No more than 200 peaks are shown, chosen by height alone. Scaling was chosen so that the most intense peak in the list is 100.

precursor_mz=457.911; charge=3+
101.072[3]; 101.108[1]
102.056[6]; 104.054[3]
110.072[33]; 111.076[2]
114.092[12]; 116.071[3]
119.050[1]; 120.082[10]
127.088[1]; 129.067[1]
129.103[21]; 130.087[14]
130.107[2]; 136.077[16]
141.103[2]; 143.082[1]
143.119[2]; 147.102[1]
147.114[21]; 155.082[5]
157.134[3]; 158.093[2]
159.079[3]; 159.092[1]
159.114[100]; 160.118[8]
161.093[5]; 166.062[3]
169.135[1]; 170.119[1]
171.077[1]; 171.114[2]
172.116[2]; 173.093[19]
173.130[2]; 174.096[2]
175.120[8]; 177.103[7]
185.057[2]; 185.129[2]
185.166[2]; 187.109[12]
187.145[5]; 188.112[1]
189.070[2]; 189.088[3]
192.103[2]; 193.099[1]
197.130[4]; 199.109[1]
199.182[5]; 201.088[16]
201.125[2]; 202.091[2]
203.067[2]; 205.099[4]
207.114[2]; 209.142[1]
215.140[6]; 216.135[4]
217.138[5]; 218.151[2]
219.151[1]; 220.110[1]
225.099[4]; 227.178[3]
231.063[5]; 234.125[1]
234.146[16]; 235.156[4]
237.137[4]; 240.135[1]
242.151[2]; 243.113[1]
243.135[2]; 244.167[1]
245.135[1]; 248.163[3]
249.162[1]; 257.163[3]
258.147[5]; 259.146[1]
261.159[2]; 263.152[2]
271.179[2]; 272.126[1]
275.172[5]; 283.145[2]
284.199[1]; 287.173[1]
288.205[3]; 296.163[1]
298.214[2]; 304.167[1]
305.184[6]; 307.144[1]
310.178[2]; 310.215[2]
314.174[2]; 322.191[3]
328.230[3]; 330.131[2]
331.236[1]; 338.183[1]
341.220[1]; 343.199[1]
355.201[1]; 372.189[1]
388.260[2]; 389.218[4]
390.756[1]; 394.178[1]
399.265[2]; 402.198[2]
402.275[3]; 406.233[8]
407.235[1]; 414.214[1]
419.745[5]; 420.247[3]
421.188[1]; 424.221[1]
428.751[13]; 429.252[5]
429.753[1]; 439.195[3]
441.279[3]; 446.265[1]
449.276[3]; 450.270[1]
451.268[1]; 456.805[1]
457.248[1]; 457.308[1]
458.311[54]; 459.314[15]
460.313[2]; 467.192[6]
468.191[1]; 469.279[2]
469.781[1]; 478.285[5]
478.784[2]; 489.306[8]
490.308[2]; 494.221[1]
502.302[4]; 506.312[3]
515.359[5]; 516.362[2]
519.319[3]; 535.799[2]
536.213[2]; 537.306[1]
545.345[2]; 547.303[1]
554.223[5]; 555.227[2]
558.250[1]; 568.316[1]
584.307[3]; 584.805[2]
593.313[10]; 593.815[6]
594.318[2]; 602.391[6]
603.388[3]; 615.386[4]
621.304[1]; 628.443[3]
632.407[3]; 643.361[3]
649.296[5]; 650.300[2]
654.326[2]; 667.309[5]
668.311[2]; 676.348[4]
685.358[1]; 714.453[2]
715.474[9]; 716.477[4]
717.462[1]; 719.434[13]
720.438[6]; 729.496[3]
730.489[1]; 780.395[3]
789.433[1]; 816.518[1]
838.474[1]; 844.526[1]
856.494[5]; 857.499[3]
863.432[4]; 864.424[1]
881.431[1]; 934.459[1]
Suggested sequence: SVDDVHSLITASK
ID confidence: 0.99
Modified residues: none; Elemental formula: C58H98N16O22; Calculated monoisotopic mass: 1370.7042 Da; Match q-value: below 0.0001; Precursor neutral mass: 1370.711 Da; Residues the ladder does not order: S1-V2
Peaks accounted for:
101.108,Imm-K
110.072,Imm-H
111.076,Imm-H isotope
129.103,y1-18
130.087,y1-17
130.107,y1-18 isotope
147.114,y1
155.082,int TA-18
159.079,int AS
159.114,a2
160.118,a2 isotope
173.093,int TA
173.130,int SL-28
174.096,int TA isotope
187.109,b2
187.145,int IT-28
188.112,b2 isotope
197.130,int IT-18
199.182,int LI-28
201.125,int SL
203.067,int DD-28
209.142,int VH-28
215.140,int IT
216.135,y2-18
225.099,int HS
227.178,int LI
231.063,int DD
234.146,y2
237.137,int VH
287.173,y3-18
305.184,y3
330.131,int VDD
338.183,int HSL
399.265,int LITA
406.233,y4
407.235,y4 isotope
419.745,y8-18^2
420.247,y8-18^2 isotope
428.751,y8^2
429.252,y8^2 isotope
429.753,y8^2 2nd isotope
439.195,int DVHS
451.268,int HSLI
467.192,int DDVH
468.191,int DDVH isotope
469.279,y9-18^2
469.781,y9-18^2 isotope
478.285,y9^2
478.784,y9^2 isotope
519.319,y5
535.799,y10^2
584.307,y11-18^2
584.805,y11-18^2 isotope
593.313,y11^2
593.815,y11^2 isotope
594.318,y11^2 2nd isotope
632.407,y6
719.434,y7
720.438,y7 isotope
856.494,y8
857.499,y8 isotope

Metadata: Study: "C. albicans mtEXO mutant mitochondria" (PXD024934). Sampled organism(s): Candida albicans. Experimental condition: material: isolated mitochondria; extract: FASP trypsin digest. The digestion used trypsin. Which instrument and fragmentation? LTQ Orbitrap Elite and HCD.